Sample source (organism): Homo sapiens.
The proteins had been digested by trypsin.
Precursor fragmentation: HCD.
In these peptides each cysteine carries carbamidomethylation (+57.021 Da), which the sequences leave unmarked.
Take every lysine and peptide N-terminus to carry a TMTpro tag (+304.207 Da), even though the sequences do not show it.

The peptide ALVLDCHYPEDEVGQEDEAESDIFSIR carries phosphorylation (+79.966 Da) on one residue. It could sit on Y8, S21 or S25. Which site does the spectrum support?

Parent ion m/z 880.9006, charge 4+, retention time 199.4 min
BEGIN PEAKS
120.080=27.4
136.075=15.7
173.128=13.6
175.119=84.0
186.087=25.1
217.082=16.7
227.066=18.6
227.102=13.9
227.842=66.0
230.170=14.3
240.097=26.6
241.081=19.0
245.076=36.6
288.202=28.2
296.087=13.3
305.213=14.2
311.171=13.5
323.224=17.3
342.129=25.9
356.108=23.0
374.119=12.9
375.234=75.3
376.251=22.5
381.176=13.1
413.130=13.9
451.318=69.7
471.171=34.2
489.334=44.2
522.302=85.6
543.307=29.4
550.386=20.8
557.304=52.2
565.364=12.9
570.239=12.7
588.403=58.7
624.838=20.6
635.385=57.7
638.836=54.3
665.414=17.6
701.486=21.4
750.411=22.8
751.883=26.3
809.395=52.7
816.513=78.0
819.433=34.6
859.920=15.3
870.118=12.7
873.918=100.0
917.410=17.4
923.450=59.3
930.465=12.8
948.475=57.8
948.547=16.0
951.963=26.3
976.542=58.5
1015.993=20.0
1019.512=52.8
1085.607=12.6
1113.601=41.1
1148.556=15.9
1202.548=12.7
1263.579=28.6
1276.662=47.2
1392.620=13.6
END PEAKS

What is seen for y3 at 375.234, y4 at 522.302 and y5 at 635.385 fits S21 and does not fit S25. Ion(s) b8^2 at 638.836, b12^2 at 873.918 and b13^2 at 923.450: match for S21, no match for Y8. The site is S21: ALVLDCHYPEDEVGQEDEAES(+79.97)DIFSIR.

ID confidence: very high
Fragment ions: 120.080: immonium F, 136.075: immonium Y, 175.119: y1, 186.087: internal GQ, 217.082: internal ED-CO, 227.066: internal ED-H2O, 227.102: internal PE, 245.076: internal ED, 288.202: y2, 305.213: whole tag, 342.129: internal PED, 356.108: internal EDE-H2O, 374.119: internal EDE, 375.234: y3, 376.251: b1, 471.171: internal PEDE, 489.334: b2, 522.302: y4, 557.304: b7^2, 570.239: internal PEDEV, 588.403: b3, 635.385: y5, 638.836: b8^2, 701.486: b4, 750.411: y6, 751.883: b10^2, 809.395: b11^2, 816.513: b5, 819.433: y7-H3PO4, 873.918: b12^2, 917.410: y7, 923.450: b13^2, 948.475: y8-H3PO4, 948.547: a6, 951.963: b14^2, 976.542: b6, 1015.993: b15^2, 1019.512: y9-H3PO4, 1085.607: a7, 1113.601: b7, 1148.556: y10-H3PO4, 1202.548: b18^2, 1263.579: y11-H3PO4, 1276.662: b8, 1392.620: y12-H3PO4